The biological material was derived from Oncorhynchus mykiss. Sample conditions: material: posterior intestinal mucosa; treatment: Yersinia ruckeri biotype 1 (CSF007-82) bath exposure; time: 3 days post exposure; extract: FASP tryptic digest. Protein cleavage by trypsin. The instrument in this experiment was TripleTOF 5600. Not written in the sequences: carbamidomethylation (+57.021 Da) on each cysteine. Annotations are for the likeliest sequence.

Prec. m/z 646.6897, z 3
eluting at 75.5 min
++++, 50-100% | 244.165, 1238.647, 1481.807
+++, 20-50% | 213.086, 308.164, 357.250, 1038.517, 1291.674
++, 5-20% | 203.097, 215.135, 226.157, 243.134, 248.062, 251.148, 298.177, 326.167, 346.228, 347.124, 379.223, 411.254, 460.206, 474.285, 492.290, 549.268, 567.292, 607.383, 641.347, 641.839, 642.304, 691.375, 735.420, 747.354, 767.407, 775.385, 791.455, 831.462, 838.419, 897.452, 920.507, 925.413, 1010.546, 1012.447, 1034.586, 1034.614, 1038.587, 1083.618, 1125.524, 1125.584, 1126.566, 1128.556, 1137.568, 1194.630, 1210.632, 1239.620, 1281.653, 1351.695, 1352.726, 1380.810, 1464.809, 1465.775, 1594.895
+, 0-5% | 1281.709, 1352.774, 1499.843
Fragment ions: y2+ (244.165); y12+ (1481.807); b2-H2O+ (213.086); y3+ (357.250); b3-H2O+ (326.167); y13+ (1594.895); y10++ (641.347); y5+ (607.383); y2-H2O+ (226.157); y10+ (1281.653); internal IQHL (492.290); y8+ (1034.614); y9+ (1194.630)
Peptide call: ETIITVSCWIQHLIPK, high
PTMs: only the fixed ones
Molecular formula: C89H144N22O24S
Theoretical neutral mass: 1937.0445 Da
Bond coverage: 8 of 15
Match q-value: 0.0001
Residues the ladder does not order: E1-I3, T5-V6, W9-Q11, H12-L13, P15-K16